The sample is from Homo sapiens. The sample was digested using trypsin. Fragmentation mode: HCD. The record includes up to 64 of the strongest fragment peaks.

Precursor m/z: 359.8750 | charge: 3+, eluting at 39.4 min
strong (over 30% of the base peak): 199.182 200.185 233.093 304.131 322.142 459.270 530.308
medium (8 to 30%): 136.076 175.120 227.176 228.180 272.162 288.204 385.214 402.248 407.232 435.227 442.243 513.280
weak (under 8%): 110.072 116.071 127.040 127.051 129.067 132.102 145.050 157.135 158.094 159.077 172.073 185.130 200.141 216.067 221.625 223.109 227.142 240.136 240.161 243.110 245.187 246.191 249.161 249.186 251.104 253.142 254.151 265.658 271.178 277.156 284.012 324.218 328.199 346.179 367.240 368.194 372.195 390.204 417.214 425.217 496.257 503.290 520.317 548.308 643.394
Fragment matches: 129.07 (int AG), 136.08 (immonium Y), 157.14 (int AL-CO), 158.09 (y1-NH3), 159.08 (int SA), 172.07 (int GN), 175.12 (y1), 185.13 (int AL), 199.18 (int LL-CO), 221.63 (y4-NH3++), 223.11 (a2), 227.18 (int LL), 233.09 (b2-H2O), 243.11 (int AGN), 251.10 (b2), 254.15 (int SAL-H2O), 265.66 (y5++), 271.18 (y2-NH3), 272.16 (int SAL), 288.20 (y2), 304.13 (b3-H2O), 322.14 (b3), 402.25 (y3), 407.23 (a4), 417.21 (b4-H2O), 435.23 (b4), 442.24 (y4-NH3), 459.27 (y4), 513.28 (y5-NH3), 520.32 (a5), 530.31 (y5), 548.31 (b5), 643.39 (y6)
Peptide matches:
  YSALLAGNLR: confident
Mods: none | Monoisotopic mass: 1076.5978 Da | Precursor mass error: +4.9 ppm | Intensity explained: 76% | Bonds covered: 8 of 9 | Protein: Long-chain fatty acid transport protein 3 (SLC27A3, Q5K4L6) | Protein's organism: Homo sapiens | Residues whose order the peaks leave open: Y1-S2